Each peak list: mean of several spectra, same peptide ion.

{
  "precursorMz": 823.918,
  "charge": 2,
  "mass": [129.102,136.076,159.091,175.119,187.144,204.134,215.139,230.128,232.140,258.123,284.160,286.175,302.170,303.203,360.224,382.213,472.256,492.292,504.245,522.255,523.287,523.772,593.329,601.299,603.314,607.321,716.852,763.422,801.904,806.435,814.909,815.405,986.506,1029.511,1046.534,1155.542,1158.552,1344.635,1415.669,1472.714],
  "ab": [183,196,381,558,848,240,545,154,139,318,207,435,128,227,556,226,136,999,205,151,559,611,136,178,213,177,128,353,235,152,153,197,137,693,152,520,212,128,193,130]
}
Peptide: TIAWEPADRDFIGR - secure
Calculated mass: 1645.8213 Da; Protein: Aminomethyltransferase (gcvT, P27248); Position in protein: 254-267; Protein's organism: Escherichia coli
Annotated peaks:
  159.091 imm(W)
  175.119 y1+
  187.144 a2+
  215.139 b2+
  230.128 int AW-CO
  232.140 y2+
  258.123 int AW
  286.175 b3+
  472.256 b4+
  492.292 y4+
  523.772 y9++
  601.299 b5+
  607.321 y5+
  716.852 y12++
  763.422 y6+
  814.909 parent-H2O++
  815.405 parent-NH3++
  1029.511 y9-NH3+
  1046.534 y9+
  1155.542 b10+
  1158.552 y10-NH3+
  1344.635 y11-NH3+
  1472.714 b13+

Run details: The biological material was derived from Escherichia coli. Fragment ions were generated by HCD.